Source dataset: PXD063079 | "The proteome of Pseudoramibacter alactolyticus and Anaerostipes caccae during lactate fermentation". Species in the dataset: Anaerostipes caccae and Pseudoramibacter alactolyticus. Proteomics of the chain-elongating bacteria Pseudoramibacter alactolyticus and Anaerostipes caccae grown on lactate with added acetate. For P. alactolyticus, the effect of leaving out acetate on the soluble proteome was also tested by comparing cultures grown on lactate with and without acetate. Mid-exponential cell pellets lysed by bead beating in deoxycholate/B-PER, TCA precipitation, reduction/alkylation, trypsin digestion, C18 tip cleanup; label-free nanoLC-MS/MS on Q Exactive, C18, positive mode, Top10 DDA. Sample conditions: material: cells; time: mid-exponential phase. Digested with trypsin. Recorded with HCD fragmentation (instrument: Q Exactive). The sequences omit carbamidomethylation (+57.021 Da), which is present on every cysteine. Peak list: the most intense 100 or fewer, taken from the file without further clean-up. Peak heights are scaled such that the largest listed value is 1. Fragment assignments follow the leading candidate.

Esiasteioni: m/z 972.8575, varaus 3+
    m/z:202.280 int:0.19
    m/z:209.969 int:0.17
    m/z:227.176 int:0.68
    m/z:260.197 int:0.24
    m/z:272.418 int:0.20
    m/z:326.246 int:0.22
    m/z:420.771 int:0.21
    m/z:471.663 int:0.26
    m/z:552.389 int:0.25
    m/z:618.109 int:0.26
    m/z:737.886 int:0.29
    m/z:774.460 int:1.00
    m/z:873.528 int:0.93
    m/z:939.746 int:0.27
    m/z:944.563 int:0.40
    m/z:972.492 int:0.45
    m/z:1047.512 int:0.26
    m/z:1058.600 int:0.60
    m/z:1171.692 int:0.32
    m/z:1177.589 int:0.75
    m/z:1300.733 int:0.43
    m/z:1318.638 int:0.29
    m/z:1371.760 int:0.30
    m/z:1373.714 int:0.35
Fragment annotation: 260.197 (y(2)); 774.460 (y(8)); 873.528 (y(9)); 944.563 (y(10)); 1058.600 (y(11)); 1171.692 (y(12)); 1300.733 (y(13)); 1371.760 (y(14)); 227.176 (b(2)); 326.246 (b(3)); 1177.589 (b(10)); 1373.714 (b(12)); 737.886 (b(13)(2+))
Possible sequences:
1. IIVAYNMDKEPVTAAELNAVGAMAALLK (prob. 90%)
Elemental formula: C130H218N32O39S2
Monoisotopic mass: 2915.5500 Da
Precursor error: +0.2 ppm
Explained intensity: 70%
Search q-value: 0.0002
Species: Anaerostipes caccae
Neutral mass: 2915.551 Da